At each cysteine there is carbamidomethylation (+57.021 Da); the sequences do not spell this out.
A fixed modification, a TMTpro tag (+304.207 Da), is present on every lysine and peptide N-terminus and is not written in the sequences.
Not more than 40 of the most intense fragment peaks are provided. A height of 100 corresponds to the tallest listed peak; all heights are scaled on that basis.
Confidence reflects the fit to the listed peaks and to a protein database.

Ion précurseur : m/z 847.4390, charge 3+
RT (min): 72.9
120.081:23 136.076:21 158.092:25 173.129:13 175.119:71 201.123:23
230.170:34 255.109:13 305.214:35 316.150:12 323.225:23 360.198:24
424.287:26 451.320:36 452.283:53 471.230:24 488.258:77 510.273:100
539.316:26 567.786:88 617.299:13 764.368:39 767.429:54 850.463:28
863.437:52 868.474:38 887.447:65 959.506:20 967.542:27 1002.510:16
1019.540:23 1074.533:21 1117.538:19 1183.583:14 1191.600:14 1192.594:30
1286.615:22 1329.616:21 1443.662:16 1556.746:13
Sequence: FSLDTVINPDDRVFEQGGAR [high, 99%]
Modified residues: only the fixed ones
Chemical formula: C105[13C]7H175N29[15N]2O36
Precursor mass error: -1.6 ppm
Cleavages seen: 13 of 19
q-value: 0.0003
Protein: Iron-sulfur cluster assembly 2 homolog, mitochondrial (Isca2, A0A8I5ZSL2)
Residues: 86-105
Measured neutral mass: 2539.295 Da
Order not shown by the fragments: L3-D4, I7-D10, G17-A19
Fragment ions: 120.081: imm F, 158.092: y1-NH3, 173.129: int(SL-CO), 175.119: y1, 201.123: int(SL), 305.214: whole tag, 316.150: int(SLD), 360.198: y4, 424.287: a1, 452.283: b1, 471.230: y5-NH3, 488.258: y5, 510.273: y9++, 539.316: b2, 567.786: y10++, 617.299: y6, 764.368: y7, 767.429: b4, 850.463: b5-H2O, 863.437: y8, 868.474: b5, 887.447: y16++, 967.542: b6, 1002.510: y9-NH3, 1019.540: y9, 1117.538: y10-NH3, 1329.616: y12-NH3, 1443.662: y13-NH3, 1556.746: y14-NH3

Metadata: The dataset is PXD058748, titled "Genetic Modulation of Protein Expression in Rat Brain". Taxonomy: Rattus norvegicus. Sample conditions: material: whole brain. Proteins were digested with trypsin. Instrument: Orbitrap Fusion (fragmentation by HCD).